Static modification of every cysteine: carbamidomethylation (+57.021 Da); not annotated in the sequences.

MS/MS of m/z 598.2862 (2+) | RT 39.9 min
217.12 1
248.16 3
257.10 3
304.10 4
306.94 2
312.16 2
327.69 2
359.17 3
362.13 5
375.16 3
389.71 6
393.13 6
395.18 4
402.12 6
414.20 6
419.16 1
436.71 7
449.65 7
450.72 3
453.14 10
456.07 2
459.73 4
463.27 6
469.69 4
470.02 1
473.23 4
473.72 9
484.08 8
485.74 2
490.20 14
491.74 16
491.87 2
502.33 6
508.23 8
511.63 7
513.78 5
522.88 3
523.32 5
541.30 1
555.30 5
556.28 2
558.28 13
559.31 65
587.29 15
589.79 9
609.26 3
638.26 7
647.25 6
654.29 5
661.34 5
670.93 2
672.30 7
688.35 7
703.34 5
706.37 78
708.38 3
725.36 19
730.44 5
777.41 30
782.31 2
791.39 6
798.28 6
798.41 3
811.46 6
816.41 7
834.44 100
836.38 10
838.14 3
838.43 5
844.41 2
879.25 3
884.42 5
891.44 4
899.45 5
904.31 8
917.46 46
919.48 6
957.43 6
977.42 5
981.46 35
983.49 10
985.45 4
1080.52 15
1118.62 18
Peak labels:
  706.37 y6
  559.31 y5
  777.41 y7
  490.20 b5
  688.35 y6-H2O
  891.44 y8-NH3
  541.30 y5-H2O
  419.16 b4
Assignment: TGEMAFDPTVK (0.85)
Modifications: none
Theoretical neutral mass: 1194.5591 Da
Bond coverage: 3 of 10
Measured neutral mass: 1194.558 Da
Residues the ladder does not order: T1-M4, D7-K11

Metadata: The digesting enzyme was trypsin. Measured on timsTOF Pro.